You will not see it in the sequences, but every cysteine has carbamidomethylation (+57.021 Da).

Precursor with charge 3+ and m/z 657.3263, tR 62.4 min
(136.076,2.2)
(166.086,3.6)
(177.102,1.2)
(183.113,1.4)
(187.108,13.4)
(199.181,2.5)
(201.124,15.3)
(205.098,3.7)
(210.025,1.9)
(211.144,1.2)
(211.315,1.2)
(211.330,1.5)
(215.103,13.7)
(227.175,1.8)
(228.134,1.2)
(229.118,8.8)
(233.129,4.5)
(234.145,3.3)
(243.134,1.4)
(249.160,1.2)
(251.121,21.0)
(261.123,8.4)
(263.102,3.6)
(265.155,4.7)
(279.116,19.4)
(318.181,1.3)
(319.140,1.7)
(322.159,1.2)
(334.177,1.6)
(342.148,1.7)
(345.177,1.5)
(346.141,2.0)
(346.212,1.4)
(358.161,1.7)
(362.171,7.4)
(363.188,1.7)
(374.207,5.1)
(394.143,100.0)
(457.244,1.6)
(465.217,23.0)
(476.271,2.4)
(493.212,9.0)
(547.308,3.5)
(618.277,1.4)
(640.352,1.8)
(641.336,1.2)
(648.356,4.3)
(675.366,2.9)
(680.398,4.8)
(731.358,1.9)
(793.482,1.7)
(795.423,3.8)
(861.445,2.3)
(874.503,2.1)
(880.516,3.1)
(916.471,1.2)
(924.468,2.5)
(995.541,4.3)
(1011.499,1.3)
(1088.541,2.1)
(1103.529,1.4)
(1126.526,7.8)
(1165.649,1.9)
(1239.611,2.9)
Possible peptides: {"DLEPYIIN(deam)SEFTALESK": "99%"}
PTMs: deamidation on N8
Molecular formula: C89H136N18O32
Calculated mass: 1968.9568 Da
Precursor error: +0.1 ppm
Taxon: Synechocystis sp.
Explained peaks:
(136.076,2.2) [immonium Y]
(166.086,3.6) [unknown]
(177.102,1.2) [unknown]
(183.113,1.4) [unknown]
(187.108,13.4) [unknown]
(199.181,2.5) [unknown]
(201.124,15.3) [a2]
(205.098,3.7) [unknown]
(210.025,1.9) [unknown]
(211.144,1.2) [unknown]
(211.315,1.2) [unknown]
(211.330,1.5) [unknown]
(215.103,13.7) [unknown]
(227.175,1.8) [unknown]
(228.134,1.2) [unknown]
(229.118,8.8) [b2]
(233.129,4.5) [unknown]
(234.145,3.3) [y2]
(243.134,1.4) [unknown]
(249.160,1.2) [unknown]
(251.121,21.0) [unknown]
(261.123,8.4) [unknown]
(263.102,3.6) [unknown]
(265.155,4.7) [y5-H2O 2+]
(279.116,19.4) [unknown]
(318.181,1.3) [unknown]
(319.140,1.7) [unknown]
(322.159,1.2) [unknown]
(334.177,1.6) [unknown]
(342.148,1.7) [unknown]
(345.177,1.5) [y3-H2O]
(346.141,2.0) [unknown]
(346.212,1.4) [unknown]
(358.161,1.7) [b3]
(362.171,7.4) [unknown]
(363.188,1.7) [y3]
(374.207,5.1) [unknown]
(394.143,100.0) [unknown]
(457.244,1.6) [unknown]
(465.217,23.0) [unknown]
(476.271,2.4) [y4]
(493.212,9.0) [unknown]
(547.308,3.5) [y5]
(618.277,1.4) [b5]
(640.352,1.8) [unknown]
(641.336,1.2) [unknown]
(648.356,4.3) [y6]
(675.366,2.9) [unknown]
(680.398,4.8) [unknown]
(731.358,1.9) [b6]
(793.482,1.7) [unknown]
(795.423,3.8) [y7]
(861.445,2.3) [unknown]
(874.503,2.1) [unknown]
(880.516,3.1) [unknown]
(916.471,1.2) [unknown]
(924.468,2.5) [y8]
(995.541,4.3) [unknown]
(1011.499,1.3) [y9]
(1088.541,2.1) [unknown]
(1103.529,1.4) [unknown]
(1126.526,7.8) [y10]
(1165.649,1.9) [unknown]
(1239.611,2.9) [y11]

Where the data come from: Derived from Synechocystis sp. PCC 6803 substr. GT-I. The sample: strain: PCC 6803 substrain GT-I; material: cells; medium: BG-11; setting: turbidostat photobioreactor, artificial day-night light regime, 7% CO2. Digest: trypsin. The instrument was Q Exactive HF, and the fragmentation method was HCD.